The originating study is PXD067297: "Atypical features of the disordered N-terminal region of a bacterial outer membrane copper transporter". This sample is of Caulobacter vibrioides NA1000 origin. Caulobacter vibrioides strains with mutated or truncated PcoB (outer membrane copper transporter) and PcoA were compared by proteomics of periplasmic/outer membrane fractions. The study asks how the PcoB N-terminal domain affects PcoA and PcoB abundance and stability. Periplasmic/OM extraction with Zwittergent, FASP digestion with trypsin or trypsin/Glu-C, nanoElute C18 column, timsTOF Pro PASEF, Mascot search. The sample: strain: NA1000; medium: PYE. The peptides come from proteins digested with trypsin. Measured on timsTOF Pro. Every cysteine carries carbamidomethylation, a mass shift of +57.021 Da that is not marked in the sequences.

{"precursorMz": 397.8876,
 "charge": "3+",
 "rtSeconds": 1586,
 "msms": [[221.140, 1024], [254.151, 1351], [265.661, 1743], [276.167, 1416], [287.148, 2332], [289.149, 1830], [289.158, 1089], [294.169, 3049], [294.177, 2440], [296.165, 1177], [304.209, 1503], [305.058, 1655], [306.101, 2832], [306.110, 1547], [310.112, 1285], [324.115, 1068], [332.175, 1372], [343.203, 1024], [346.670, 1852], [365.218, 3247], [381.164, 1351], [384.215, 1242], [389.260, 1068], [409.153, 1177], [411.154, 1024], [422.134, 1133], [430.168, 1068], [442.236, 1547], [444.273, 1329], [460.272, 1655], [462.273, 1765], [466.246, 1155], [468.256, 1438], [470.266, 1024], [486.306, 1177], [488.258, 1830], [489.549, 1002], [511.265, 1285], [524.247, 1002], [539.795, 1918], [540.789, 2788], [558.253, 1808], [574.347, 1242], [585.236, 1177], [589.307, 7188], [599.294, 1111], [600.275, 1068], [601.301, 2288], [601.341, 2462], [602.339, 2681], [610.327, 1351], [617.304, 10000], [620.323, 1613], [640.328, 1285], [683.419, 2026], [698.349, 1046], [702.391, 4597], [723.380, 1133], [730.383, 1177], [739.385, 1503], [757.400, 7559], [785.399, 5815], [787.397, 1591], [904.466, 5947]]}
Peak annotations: 294.177: y2 +FK; 365.218: y3 +A; 462.273: y4 +P; 296.165: y5++ +E; 466.246: y8++ +RPS; 539.795: y9++ +F; 601.341: b5; 730.383: b6 +E; 757.400: y7-H2O; 389.260: a3; 702.391: a6
Best match: LFRPSEPAFK (near certain, 99%)
Modifications: none
Error: -3.2 ppm
Cleavages seen: 6 of 9
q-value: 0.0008
Organism: Caulobacter vibrioides
Measured neutral mass: 1190.641 Da